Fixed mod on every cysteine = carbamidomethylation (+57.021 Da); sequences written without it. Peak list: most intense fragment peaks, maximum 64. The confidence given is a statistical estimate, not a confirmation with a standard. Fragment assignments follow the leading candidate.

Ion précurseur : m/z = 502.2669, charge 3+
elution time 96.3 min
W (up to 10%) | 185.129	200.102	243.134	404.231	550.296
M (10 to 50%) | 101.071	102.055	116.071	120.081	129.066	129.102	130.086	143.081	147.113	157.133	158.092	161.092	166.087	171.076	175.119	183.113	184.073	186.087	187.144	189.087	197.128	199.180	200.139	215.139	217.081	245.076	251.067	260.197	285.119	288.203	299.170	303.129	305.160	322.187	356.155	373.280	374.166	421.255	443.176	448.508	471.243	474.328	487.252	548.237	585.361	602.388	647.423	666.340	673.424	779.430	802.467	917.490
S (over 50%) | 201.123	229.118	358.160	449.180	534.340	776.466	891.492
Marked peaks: 147.113 y1; 260.197 y2; 373.280 y3; 187.144 y3 2+; 474.328 y4; 602.388 y5; 673.424 y6; 802.467 y7; 917.490 y8; 189.087 b2; 303.129 b3; 374.166 b4; 487.252 b5; 129.102 y1-H2O; 130.086 y1-NH3; 585.361 y5-NH3; 171.076 b2-H2O; 285.119 b3-H2O; 356.155 b4-H2O; 161.092 a2; 299.170 int. NAL; 101.071 imm. Q; 102.055 imm. E
First choice: STNALTDEAQTLLK
How sure: confident
Runners-up: nothing close
Mods: none | Molecular formula: C63H109N17O25 | Monoisotopic mass: 1503.7781 Da | Matched intensity: 31% | Bond coverage: 12 of 13 | Source protein: ATP synthase subunit alpha, chloroplastic (atpA, P56294) | Order not fixed by the main ion series: S1-T2
Likely interfering peptide: LDEIIVFR (2+), giving 175.119 y1; 229.118 b2; 322.187 y2; 358.160 b3; 421.255 y3; 471.243 b4; 534.340 y4; 647.423 y5; 776.466 y6; 891.492 y7

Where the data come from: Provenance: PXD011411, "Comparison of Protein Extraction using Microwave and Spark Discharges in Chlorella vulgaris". This sample is of Chlorella vulgaris origin. Sample details: material: whole cells; treatment: spark discharge; extract: pellet; time: directly processed. Proteolysis was carried out with trypsin. Acquired on Q Exactive with HCD.